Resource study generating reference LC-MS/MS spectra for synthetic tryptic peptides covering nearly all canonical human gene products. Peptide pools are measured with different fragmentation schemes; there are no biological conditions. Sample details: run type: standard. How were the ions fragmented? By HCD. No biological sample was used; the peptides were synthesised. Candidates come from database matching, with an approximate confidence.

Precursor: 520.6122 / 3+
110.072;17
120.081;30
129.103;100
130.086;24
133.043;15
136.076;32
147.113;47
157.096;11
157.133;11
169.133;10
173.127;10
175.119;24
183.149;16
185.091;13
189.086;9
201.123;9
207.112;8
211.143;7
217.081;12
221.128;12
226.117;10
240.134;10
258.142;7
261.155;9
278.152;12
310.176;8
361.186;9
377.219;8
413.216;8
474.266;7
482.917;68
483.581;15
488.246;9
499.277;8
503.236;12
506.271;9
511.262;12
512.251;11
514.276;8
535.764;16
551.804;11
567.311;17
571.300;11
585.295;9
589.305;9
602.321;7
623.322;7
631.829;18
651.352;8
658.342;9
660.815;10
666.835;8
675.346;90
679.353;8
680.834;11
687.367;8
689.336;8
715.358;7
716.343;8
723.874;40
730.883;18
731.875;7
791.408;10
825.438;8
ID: LPSESLQSRGQVMK (confident)
Formula: C65H114N20O22S; Precursor error: +0.7 ppm; Intensity explained: 47%; Bonds covered: 7 of 13; Measured neutral mass: 1558.815 Da; Stretches of unproven order: S5-Q11
Annotation: 147.113 (y1), 278.152 (y2), 377.219 (y3), 567.311 (y10(2+)), 631.829 (y11(2+)), 675.346 (y12(2+)), 723.874 (y13(2+)), 482.917 (y13(3+)), 211.143 (b2), 129.103 (y1-H2O), 130.086 (y1-NH3), 488.246 (y4-NH3), 623.322 (y11-NH3(2+)), 666.835 (y12-NH3(2+)), 715.358 (y13-NH3(2+)), 183.149 (a2)